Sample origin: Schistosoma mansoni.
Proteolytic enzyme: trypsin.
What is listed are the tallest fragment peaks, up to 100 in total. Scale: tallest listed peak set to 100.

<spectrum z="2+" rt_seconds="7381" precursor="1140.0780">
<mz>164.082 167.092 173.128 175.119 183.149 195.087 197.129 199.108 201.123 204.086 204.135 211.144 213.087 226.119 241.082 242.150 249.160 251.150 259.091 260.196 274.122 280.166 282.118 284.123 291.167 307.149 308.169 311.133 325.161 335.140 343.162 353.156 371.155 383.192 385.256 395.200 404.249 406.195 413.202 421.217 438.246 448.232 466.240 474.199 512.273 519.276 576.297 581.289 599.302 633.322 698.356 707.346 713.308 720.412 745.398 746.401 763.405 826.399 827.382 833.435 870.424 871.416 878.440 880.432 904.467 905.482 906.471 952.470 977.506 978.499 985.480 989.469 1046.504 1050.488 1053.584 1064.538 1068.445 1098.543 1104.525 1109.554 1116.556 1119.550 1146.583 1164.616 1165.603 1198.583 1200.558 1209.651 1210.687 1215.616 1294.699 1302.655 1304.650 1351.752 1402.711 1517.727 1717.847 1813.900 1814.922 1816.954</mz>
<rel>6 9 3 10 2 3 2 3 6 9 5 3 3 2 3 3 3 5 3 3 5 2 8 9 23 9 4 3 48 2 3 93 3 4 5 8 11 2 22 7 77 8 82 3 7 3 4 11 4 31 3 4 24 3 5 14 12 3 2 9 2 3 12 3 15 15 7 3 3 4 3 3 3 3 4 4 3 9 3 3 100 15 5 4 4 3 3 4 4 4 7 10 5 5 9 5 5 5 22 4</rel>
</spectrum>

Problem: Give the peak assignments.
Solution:
204.135 y2 +GK
291.167 y3 +S
404.249 y4 +L
519.276 y5 +D
576.297 y6 +G
633.322 y7 +G
746.401 y8 +L
833.435 y9 +S
904.467 y10 +A
1116.556 y12 +PD
1215.616 y13 +V
1302.655 y14 +S
1813.900 y19
353.156 b4
466.240 b5 +L
763.405 b8 +PTV
878.440 b9 +D
977.506 b10 +V
1064.538 b11 +S
1098.543 y12-H2O
1198.583 y13-NH3
599.302 y13-H2O^2
335.140 b4-H2O
448.232 b5-H2O
745.398 b8-H2O
325.161 a4
438.246 a5
167.092 int GH-CO
173.128 int TV-CO
183.149 int LP-CO
195.087 int GH
197.129 int VP
199.108 int PT
201.123 int TV
211.144 int LP
213.087 int PD
251.150 int HL
282.118 int SGH
284.123 int PDA
308.169 int GHL
343.162 int LGGD
371.155 int PDAS
383.192 int VPDA
413.202 int PTVD
512.273 int PTVDV

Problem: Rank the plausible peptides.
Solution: ASGHLPTVDVSVPDASLGGDLSGK (almost certain, 99%)